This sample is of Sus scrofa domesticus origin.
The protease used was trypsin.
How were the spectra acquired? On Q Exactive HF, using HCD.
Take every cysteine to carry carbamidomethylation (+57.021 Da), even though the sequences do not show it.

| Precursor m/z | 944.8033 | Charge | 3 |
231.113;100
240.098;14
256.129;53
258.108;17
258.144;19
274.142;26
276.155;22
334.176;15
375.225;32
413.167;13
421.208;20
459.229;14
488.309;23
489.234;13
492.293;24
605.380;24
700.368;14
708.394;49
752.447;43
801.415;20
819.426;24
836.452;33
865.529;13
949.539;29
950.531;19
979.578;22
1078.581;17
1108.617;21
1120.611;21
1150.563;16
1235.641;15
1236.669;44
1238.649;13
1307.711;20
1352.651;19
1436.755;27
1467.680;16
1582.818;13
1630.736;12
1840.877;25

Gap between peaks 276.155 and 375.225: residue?
The gap is 99.070, which matches valine (V), residue mass 99.068.

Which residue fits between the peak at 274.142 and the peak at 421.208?
Measured gap 147.066 versus residue mass 147.068: a match to phenylalanine (F).

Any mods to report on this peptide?
No, there is none to report.

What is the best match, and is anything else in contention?
SSVFLSWGKPIYDGGCEIQGYIVEK
Chance of being right: 99%

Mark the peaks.
b3-H2O at 256.129 | y2-H2O at 258.144 | b3 at 274.142 | y2 at 276.155 | int SVF at 334.176 | y3 at 375.225 | b4 at 421.208 | y4 at 488.309 | int PIYD at 489.234 | y6 at 708.394 | y7-NH3 at 819.426 | y7 at 836.452 | y8 at 949.539 | y9 at 1078.581 | y12 at 1352.651 | y13 at 1467.680 | y14 at 1630.736 | y16 at 1840.877